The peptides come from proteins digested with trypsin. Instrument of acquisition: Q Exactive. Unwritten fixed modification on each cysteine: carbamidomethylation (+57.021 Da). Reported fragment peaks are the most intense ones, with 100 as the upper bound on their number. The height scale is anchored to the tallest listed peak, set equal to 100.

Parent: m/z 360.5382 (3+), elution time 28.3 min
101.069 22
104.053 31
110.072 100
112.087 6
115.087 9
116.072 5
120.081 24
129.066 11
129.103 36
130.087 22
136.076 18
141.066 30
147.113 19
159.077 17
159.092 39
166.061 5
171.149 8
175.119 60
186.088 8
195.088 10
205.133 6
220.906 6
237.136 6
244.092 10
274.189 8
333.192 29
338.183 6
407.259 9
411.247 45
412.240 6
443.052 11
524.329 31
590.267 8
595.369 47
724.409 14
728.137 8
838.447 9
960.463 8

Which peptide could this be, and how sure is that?
LGANEAIHVR (0.99)

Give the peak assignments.
175.119 y1+
274.189 y2+
411.247 y3+
524.329 y4+
595.369 y5+
724.409 y6+
838.447 y7+
338.183 b4-H2O+
101.069 internal GA-CO
129.066 internal GA
186.088 internal AN
237.136 internal HV
244.092 internal NE
110.072 immonium H
112.087 immonium R-NH3

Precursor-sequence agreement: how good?
Error in ppm: +4.1 (calculated m/z 360.5367).